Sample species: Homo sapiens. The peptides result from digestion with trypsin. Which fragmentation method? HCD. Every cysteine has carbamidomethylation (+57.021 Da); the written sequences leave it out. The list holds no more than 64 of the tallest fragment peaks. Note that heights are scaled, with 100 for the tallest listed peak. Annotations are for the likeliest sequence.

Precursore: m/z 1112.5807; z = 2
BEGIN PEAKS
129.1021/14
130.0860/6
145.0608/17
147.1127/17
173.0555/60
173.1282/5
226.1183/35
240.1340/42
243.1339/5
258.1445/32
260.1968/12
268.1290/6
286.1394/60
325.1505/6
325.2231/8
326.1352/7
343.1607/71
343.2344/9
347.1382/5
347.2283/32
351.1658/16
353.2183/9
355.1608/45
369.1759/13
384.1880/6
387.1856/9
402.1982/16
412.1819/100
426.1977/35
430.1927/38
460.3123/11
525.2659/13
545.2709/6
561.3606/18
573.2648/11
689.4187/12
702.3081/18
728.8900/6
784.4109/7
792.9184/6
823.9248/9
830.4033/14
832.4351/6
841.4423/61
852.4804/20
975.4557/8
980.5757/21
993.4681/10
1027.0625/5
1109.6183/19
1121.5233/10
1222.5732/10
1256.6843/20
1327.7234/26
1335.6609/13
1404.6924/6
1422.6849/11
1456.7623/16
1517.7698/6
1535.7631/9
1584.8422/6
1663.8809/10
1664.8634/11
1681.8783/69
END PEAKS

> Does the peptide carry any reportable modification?
Yes, the peptide is modified: carbamylation on the N-terminus.

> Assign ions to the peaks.
y1 +K at 147.11, y2 +L at 260.20, y3 +S at 347.23, y4 +L at 460.31, y5 +T at 561.36, y6 +Q at 689.42, y7 +Y at 852.48, y8 +K at 980.58, y9 +E at 1109.62, y10 +F at 1256.68, y11 +A at 1327.72, y12 +E at 1456.76, y12++ at 728.89, y13++ +Q at 792.92, y14 +P at 1681.88, y14++ at 841.44, b1 +(carb)-E at 173.06, b2 +L at 286.14, b3 +G at 343.16, b4 +S at 430.19, y1-H2O at 129.10, y1-NH3 at 130.09, y14-H2O at 1663.88, y14-NH3 at 1664.86, y14-H2O++ at 832.44, b2-H2O at 268.13, b3-H2O at 325.15, b4-H2O at 412.18, b5-H2O at 525.27, a1 at 145.06, a2 at 258.14, a4 at 402.20, int(PQ) at 226.12, int(PQE) at 355.16, int(PQEA) at 426.20, int(PQEAF) at 573.26, int(PQEAFE) at 702.31

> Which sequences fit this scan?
{"(carb)-ELGSLPQEAFEKYQTLSLK": "secure, 99%"}